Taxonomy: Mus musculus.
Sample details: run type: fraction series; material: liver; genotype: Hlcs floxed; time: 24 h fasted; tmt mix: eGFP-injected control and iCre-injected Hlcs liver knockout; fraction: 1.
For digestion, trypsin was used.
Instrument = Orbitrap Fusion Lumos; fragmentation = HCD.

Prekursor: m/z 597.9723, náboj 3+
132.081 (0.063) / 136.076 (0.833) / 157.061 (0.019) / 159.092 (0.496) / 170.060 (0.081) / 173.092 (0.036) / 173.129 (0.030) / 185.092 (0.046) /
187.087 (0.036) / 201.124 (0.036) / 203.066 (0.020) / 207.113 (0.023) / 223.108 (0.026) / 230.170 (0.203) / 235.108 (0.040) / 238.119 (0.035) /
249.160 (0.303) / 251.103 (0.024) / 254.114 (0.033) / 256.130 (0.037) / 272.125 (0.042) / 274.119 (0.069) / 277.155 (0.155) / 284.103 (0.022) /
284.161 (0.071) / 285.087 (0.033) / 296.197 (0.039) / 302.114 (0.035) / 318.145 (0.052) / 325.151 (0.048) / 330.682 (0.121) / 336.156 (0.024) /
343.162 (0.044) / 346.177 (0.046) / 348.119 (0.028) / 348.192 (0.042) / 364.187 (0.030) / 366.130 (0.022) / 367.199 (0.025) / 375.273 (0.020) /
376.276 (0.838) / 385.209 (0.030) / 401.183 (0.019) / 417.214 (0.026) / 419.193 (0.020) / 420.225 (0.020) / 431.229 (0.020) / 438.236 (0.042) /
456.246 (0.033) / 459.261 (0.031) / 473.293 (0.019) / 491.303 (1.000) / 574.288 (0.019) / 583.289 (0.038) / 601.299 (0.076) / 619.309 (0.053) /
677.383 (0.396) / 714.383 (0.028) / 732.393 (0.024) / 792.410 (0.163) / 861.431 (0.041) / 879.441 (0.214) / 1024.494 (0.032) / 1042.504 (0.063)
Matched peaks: y(1) +K(+229.16) (376.28) | y(2) +D (491.30) | y(3) +W (677.38) | y(4) +D (792.41) | y(5) +S (879.44) | y(6) +Y (1042.50) | b(2) +LY (277.16) | b(3) +A (348.19) | y(2)-H2O (473.29) | y(3)-NH3²⁺ (330.68) | y(5)-H2O (861.43) | y(6)-H2O (1024.49) | b(4)-H2O (431.23) | b(6)-H2O (619.31) | b(7)-H2O (732.39) | a(2) (249.16) | int AT (173.09) | int SL-CO (173.13) | int SL (201.12) | int SD (203.07) | int YA-CO (207.11) | int YS-CO (223.11) | int YA (235.11) | int YS (251.10) | int DW-CO (274.12) | int DW (302.11) | int YAT-H2O (318.15) | int YAT (336.16) | int SLY-H2O (346.18) | int YSD-H2O (348.12) | int SLY (364.19) | int YSD (366.13) | imm Y (136.08) | imm W (159.09) | cleaved tag (230.17)
Call: LYATTSLYSDWDK(+229.16)
P(correct): 0.99
Other candidates: none in contention
Modified residues: a TMT 6/10/11-plex tag on K13; Calculated monoisotopic mass: 1790.8930 Da; Error: +1.2 ppm; Intensity explained: 84%; Bonds covered: 8 of 12; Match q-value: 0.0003; Measured neutral mass: 1790.895 Da; Stretches of unproven order: L1-Y2, T4-L7